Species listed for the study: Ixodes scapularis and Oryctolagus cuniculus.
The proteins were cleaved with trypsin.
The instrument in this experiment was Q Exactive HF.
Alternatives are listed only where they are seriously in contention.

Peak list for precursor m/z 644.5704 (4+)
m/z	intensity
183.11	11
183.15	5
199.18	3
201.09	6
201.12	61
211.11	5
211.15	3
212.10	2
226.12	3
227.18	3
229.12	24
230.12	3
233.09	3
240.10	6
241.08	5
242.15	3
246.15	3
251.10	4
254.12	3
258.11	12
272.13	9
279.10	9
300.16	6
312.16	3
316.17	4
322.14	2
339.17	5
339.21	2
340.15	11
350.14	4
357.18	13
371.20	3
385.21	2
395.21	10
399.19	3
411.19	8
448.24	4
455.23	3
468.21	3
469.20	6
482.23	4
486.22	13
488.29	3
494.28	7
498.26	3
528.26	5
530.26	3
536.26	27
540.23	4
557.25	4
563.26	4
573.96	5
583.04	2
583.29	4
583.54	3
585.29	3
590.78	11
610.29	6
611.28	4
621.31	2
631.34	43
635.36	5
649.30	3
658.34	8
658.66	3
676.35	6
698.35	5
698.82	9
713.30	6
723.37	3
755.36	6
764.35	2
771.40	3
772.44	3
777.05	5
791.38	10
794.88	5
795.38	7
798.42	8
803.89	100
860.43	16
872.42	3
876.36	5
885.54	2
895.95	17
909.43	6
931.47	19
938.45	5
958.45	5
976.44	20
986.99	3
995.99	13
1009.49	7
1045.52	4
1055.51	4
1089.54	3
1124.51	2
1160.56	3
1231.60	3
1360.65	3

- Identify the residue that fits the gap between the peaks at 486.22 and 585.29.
  The step is 99.07; valine (V) has residue mass 99.07 and matches it.

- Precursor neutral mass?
  That works out to 2574.252 Da: (m/z − 1.00728) × 4.

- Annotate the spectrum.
  y3 +YGR at 395.21; y4 +V at 494.28; y5 +H at 631.34; y5²⁺ at 316.17; y7 +YD at 909.43; y9²⁺ +RD at 590.78; y11²⁺ +TD at 698.82; y12²⁺ +I at 755.36; y13²⁺ +P at 803.89; y13³⁺ at 536.26; y14²⁺ +L at 860.43; y14³⁺ at 573.96; y15²⁺ +A at 895.95; y16²⁺ +A at 931.47; y16³⁺ at 621.31; y17²⁺ +E at 995.99; y18²⁺ +V at 1045.52; b2 +DL at 229.12; b3 +Q at 357.18; b4 +E at 486.22; b5 +V at 585.29; y13-H2O²⁺ at 794.88; y13-NH3²⁺ at 795.38; y17-H2O²⁺ at 986.99; b2-H2O at 211.11; b3-H2O at 339.17; b3-NH3 at 340.15; b4-H2O at 468.21; b4-NH3 at 469.20; a2 at 201.12; LP-CO internal at 183.15; EA internal at 201.09; LP internal at 211.15; QE-H2O internal at 240.10; LQ internal at 242.15; DY-CO internal at 251.10; EAA-H2O internal at 254.12; QE internal at 258.11; EAA internal at 272.13; DY internal at 279.10; VEA internal at 300.16; LQE internal at 371.20; EAAL internal at 385.21; PITDRD internal at 698.35

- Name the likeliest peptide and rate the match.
  DLQEVEAALPITDRDYDHVYGR
Reliability: 99%

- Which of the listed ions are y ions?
  y3, y4, y5, y7, y9, y11, y12, y13, y14, y15, y16, y17 and y18.

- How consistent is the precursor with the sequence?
  Calculation gives m/z 644.5660, hence an error of +6.8 ppm.